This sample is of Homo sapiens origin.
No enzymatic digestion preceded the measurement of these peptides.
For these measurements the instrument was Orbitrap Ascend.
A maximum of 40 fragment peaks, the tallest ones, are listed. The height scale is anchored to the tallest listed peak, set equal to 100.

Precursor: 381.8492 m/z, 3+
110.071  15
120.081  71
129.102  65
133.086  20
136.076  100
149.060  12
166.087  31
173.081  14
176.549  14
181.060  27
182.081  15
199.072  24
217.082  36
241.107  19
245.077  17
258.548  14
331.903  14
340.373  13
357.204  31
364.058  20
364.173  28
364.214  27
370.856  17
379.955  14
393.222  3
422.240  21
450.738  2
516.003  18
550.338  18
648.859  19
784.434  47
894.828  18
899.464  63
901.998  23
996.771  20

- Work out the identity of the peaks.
  166.087 [y(1) +F] | 422.240 [y(3) +KQ] | 550.338 [y(4) +K] | 357.204 [y(5)^2+ +Y] | 784.434 [y(6) +A] | 899.464 [y(7) +D] | 245.077 [b(2) +DE] | 217.082 [a(2)] | 120.081 [immonium F] | 136.076 [immonium Y]

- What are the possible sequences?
  DEDAYKKQF, 0.99

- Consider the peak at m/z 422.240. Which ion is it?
  The peak at m/z 422.240 is assigned to y(3), which represents the last 3 residues (KQF), charge 1+.

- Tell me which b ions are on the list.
  b2.

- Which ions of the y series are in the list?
  y1, y3, y4, y5, y6 and y7.